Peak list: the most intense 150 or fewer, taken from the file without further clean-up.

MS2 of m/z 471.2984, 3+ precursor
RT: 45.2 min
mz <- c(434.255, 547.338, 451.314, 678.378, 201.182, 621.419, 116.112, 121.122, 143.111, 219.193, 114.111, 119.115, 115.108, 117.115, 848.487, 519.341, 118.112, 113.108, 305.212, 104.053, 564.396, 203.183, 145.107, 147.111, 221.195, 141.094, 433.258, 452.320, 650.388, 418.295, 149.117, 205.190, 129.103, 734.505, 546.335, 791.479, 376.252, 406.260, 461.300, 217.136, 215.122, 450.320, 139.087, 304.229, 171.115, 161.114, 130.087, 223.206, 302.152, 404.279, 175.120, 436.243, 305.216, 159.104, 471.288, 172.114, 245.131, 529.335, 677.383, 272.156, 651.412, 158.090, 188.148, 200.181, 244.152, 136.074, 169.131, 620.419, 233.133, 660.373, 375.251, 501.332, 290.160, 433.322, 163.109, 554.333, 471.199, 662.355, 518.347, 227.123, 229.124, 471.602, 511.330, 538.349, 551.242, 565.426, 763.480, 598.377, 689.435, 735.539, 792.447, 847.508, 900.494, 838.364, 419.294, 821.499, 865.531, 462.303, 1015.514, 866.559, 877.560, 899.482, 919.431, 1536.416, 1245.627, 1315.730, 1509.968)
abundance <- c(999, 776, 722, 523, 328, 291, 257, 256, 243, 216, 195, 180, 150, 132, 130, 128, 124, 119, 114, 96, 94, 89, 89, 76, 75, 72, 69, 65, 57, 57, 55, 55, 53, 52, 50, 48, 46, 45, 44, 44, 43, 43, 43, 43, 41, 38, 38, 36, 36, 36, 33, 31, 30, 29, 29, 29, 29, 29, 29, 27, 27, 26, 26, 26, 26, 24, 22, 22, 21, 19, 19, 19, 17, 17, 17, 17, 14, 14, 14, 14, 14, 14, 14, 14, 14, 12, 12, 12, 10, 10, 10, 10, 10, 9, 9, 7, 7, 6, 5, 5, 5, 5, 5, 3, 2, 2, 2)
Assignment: [iTRAQ8plex]-EIMLGLK[iTRAQ8plex], 99%
PTMs: an iTRAQ 8-plex tag on the N-terminus and an iTRAQ 8-plex tag on K7
Calculated mass: 1410.8730 Da
Matched intensity: 67%
Bonds covered: 6 of 6
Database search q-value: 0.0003
Neutral mass: 1410.873 Da
Matched peaks: 451.314 is y1; 564.396 is y2; 621.419 is y3; 734.505 is y4; 865.531 is y5; 434.255 is b1; 547.338 is b2; 678.378 is b3; 791.479 is b4; 848.487 is b5; 529.335 is b2-H2O; 660.373 is b3-H2O; 406.260 is a1; 519.341 is a2; 650.388 is a3; 217.136 is internal IM-CO; 245.131 is internal IM; 302.152 is internal MLG; 104.053 is imm. M; 305.212 is intact tag; 113.108 is reporter ion; 114.111 is reporter ion; 115.108 is reporter ion; 116.112 is reporter ion; 117.115 is reporter ion; 118.112 is reporter ion; 119.115 is reporter ion; 121.122 is reporter ion; 452.320 is y1+i

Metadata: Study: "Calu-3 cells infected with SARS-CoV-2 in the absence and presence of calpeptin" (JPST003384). Origin (species): Homo sapiens. The study examines how the proteome of the human lung adenocarcinoma cell line Calu-3 changes on SARS-CoV-2 infection. Infection was done with and without calpeptin, a cysteine protease inhibitor that acts on the viral protease Mpro and on host cathepsin L and calpain. Each sample was fractionated, apparently by cation exchange, and the fractions were analysed by LC-MS/MS. Experimental condition: strain: Calu-3; material: cells. Peptides were produced with trypsin as the protease. Measured on TripleTOF 5600.